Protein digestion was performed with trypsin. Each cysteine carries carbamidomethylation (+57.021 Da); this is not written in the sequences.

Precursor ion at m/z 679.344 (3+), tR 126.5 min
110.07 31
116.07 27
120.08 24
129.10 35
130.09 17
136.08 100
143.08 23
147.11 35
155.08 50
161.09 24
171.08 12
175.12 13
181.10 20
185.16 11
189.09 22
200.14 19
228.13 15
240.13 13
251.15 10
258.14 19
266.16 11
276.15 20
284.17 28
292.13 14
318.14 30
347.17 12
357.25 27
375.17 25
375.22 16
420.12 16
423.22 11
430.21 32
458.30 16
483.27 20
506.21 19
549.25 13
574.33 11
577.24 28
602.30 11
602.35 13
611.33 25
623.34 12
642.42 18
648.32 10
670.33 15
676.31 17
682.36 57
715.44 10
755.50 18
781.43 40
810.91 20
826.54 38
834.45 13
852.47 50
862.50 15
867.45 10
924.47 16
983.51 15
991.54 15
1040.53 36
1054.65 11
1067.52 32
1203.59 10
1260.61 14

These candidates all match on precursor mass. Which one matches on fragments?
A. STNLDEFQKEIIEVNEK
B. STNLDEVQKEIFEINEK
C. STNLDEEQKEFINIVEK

Choose C, STNLDEEQKEFINIVEK. Count of matched b and y ions: 6 for A, 6 for B and 11 for C.

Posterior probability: 0.99
Fragment annotation: y1 = 147.11; y2 = 276.15; y3 = 375.22; y5 = 602.35; y6 = 715.44; y7 = 862.50; y8 = 991.54; y13++ = 810.91; y14++ = 867.45; y15++ = 924.47; b2 = 189.09; y1-H2O = 129.10; y1-NH3 = 130.09; y2-H2O = 258.14; b2-H2O = 171.08; a2 = 161.09; imm. F = 120.08